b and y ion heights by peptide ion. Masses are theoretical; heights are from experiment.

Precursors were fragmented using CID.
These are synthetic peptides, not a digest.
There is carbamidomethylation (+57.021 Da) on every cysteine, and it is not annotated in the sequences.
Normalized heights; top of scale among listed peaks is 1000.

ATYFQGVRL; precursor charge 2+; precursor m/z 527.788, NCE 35
> 173.092 = 60 b2
> 286.679 = 10 y5++
> 288.203 = 630 y2
> 336.155 = 70 b3
> 387.271 = 100 y3
> 441.745 = 1000 y7++
> 444.293 = 680 y4
> 462.240 = 870 b8++
> 483.224 = 190 b4
> 492.269 = 90 y8++
> 572.352 = 520 y5
> 611.282 = 210 b5
> 668.304 = 40 b6
> 719.420 = 520 y6
> 767.372 = 280 b7
> 882.483 = 350 y7
> 923.473 = 70 b8

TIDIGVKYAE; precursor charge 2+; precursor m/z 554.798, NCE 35
> 215.139 = 230 b2
> 219.098 = 50 y2
> 330.166 = 300 b3
> 364.221 = 10 b7++
> 382.161 = 30 y3
> 443.250 = 220 b4
> 445.753 = 40 b8++
> 447.732 = 40 y8++
> 481.271 = 60 b9++
> 500.271 = 130 b5
> 504.274 = 40 y9++
> 510.256 = 410 y4
> 599.340 = 140 b6
> 609.324 = 150 y5
> 666.346 = 680 y6
> 727.435 = 40 b7
> 779.430 = 210 y7
> 890.498 = 90 b8
> 894.457 = 1000 y8
> 961.535 = 260 b9

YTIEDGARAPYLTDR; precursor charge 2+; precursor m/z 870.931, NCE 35
> 290.146 = 10 y2
> 391.194 = 30 y3
> 489.238 = 10 b9++
> 496.270 = 10 y8++
> 504.278 = 30 y4
> 560.299 = 1000 y10++
> 617.812 = 180 y11++
> 619.296 = 10 b11++
> 622.272 = 20 b5
> 667.341 = 20 y5
> 682.334 = 20 y12++
> 738.876 = 30 y13++
> 750.330 = 10 b7
> 764.394 = 260 y6
> 789.400 = 30 y14++
> 835.431 = 240 y7
> 906.432 = 110 b8
> 977.469 = 70 b9
> 1119.591 = 10 y10
> 1237.585 = 30 b11
> 1350.669 = 50 b12
> 1451.717 = 10 b13
> 1566.743 = 380 b14

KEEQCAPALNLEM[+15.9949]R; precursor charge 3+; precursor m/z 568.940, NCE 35
> 175.119 = 20 y1
> 258.145 = 60 b2
> 282.644 = 40 y4++
> 322.154 = 140 y2
> 338.142 = 80 b5++
> 339.666 = 80 y5++
> 373.661 = 230 b6++
> 387.187 = 120 b3
> 396.208 = 180 y6++
> 422.187 = 150 b7++
> 451.197 = 650 y3
> 457.705 = 300 b8++
> 480.253 = 510 y8++
> 514.247 = 490 b9++
> 515.246 = 310 b4
> 515.771 = 70 y9++
> 564.281 = 40 y4
> 595.786 = 30 y10++
> 627.811 = 1000 b11++
> 675.277 = 100 b5
> 678.324 = 740 y5
> 692.332 = 110 b12++
> 724.337 = 10 y12++
> 746.314 = 560 b6
> 765.850 = 130 b13++
> 788.858 = 70 y13++
> 791.408 = 170 y6
> 862.445 = 70 y7
> 914.404 = 280 b8
> 959.498 = 220 y8
> 1027.488 = 80 b9
> 1141.531 = 20 b10

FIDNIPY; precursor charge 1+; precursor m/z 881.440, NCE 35
> 279.134 = 10 y2
> 376.187 = 20 b3
> 490.230 = 170 b4
> 603.314 = 1000 b5
> 621.288 = 10 y5
> 700.366 = 10 b6
> 734.372 = 20 y6

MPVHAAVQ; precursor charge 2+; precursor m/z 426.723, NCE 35
> 147.076 = 360 y1
> 229.101 = 40 b2
> 246.145 = 190 y2
> 304.155 = 10 b6++
> 312.677 = 20 y6++
> 317.182 = 30 y3
> 328.169 = 30 b3
> 353.689 = 80 b7++
> 361.203 = 210 y7++
> 388.219 = 100 y4
> 465.228 = 40 b4
> 525.278 = 80 y5
> 536.265 = 50 b5
> 607.302 = 280 b6
> 624.346 = 50 y6
> 706.370 = 1000 b7
> 721.399 = 310 y7

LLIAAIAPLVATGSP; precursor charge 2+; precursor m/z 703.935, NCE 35
> 227.175 = 30 b2
> 260.124 = 20 y3
> 340.259 = 50 b3
> 361.172 = 30 y4
> 411.297 = 70 b4
> 432.209 = 90 y5
> 482.334 = 310 b5
> 531.277 = 140 y6
> 595.418 = 940 b6
> 644.361 = 140 y7
> 666.455 = 920 b7
> 741.414 = 640 y8
> 763.508 = 130 b8
> 812.451 = 1000 y9
> 876.592 = 40 b9
> 925.535 = 120 y10
> 975.660 = 200 b10
> 996.572 = 80 y11
> 1046.697 = 130 b11
> 1067.609 = 70 y12
> 1147.745 = 140 b12
> 1204.766 = 60 b13
> 1291.798 = 680 b14
> 1293.778 = 30 y14

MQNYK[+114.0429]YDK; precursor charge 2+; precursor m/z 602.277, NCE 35
> 260.106 = 270 b2
> 262.140 = 70 y2
> 374.149 = 110 b3
> 390.179 = 10 b5++
> 415.706 = 20 y5++
> 425.203 = 180 y3
> 471.711 = 20 b6++
> 472.727 = 40 y6++
> 529.224 = 70 b7++
> 537.213 = 220 b4
> 667.341 = 220 y4
> 779.350 = 140 b5
> 830.404 = 250 y5
> 942.414 = 70 b6
> 944.447 = 1000 y6
> 1057.441 = 120 b7
> 1072.506 = 80 y7

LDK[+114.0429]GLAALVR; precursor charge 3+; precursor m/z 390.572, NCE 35
> 175.119 = 360 y1
> 194.139 = 100 y3++
> 229.118 = 380 b2
> 265.176 = 690 y5++
> 274.187 = 810 y2
> 321.719 = 290 y6++
> 350.229 = 20 y7++
> 356.703 = 680 b6++
> 448.764 = 430 b8++
> 458.309 = 1000 y4
> 471.256 = 220 b3
> 498.298 = 60 b9++
> 528.278 = 220 b4
> 529.346 = 740 y5
> 641.362 = 450 b5
> 642.430 = 160 y6
> 712.399 = 240 b6
> 783.436 = 130 b7

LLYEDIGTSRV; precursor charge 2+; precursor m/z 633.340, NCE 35
> 227.175 = 190 b2
> 274.187 = 40 y2
> 361.219 = 120 y3
> 390.239 = 70 b3
> 462.267 = 210 y4
> 519.289 = 810 y5
> 520.256 = 670 y9++
> 574.801 = 1000 b10++
> 576.798 = 40 y10++
> 747.392 = 550 b6
> 804.414 = 90 b7
> 876.442 = 220 y8
> 905.461 = 70 b8
> 992.494 = 30 b9
> 1039.505 = 640 y9
> 1152.589 = 20 y10